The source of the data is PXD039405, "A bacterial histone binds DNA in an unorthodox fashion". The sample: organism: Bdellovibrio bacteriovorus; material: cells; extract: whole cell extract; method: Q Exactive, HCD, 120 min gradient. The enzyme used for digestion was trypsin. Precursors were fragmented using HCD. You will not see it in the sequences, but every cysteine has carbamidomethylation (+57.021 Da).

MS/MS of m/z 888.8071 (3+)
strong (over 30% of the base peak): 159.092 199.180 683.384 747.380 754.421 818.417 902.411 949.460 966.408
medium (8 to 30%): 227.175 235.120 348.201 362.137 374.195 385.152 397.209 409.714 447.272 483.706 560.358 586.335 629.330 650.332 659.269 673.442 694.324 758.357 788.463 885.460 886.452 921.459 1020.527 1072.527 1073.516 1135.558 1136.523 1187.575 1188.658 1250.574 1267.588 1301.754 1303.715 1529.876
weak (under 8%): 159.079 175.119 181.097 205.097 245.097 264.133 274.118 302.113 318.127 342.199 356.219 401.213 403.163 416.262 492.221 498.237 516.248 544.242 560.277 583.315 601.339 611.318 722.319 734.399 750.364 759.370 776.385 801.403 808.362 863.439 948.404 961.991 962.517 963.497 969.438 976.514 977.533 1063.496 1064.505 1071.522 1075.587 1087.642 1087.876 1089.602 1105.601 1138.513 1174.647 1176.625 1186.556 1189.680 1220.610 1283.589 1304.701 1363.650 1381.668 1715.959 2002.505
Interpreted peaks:
175.12  y1
416.26  y4
650.33  y6
747.38  y7
374.20  y7(2+)
818.42  y8
409.71  y8(2+)
949.46  y9
1135.56  y10
1250.57  y11
1363.65  y12
961.99  y17(2+)
227.18  b2
356.22  b3
629.33  b5
976.51  b8
1089.60  b9
1188.66  b10
1301.75  b11
1529.88  b13
1715.96  b14
586.34  y6-CH4SO
683.38  y7-CH4SO
754.42  y8-CH4SO
801.40  y8-NH3
885.46  y9-CH4SO
611.32  b5-H2O
199.18  a2
348.20  int. IPH
385.15  int. ESW-H2O
403.16  int. ESW
447.27  int. PHIV
516.25  int. IESW
560.36  int. PHIVI
673.44  int. PHIVIL
159.09  imm(W)
Peptide candidates:
#1 LIESWIPHIVILDWMAPSM(+15.99)AGLR (99%)
Modifications: oxidation on M19
Elemental formula: C124H194N30O31S2
Calculated monoisotopic mass: 2663.3968 Da
Error: +1.0 ppm
From protein: diguanylate cyclase (B9G79_16530, A0A1Z3NC59)
Species: Bdellovibrio bacteriovorus
Residues the ladder does not order: S4-W5, P7-H8, S18-M19, A20-L22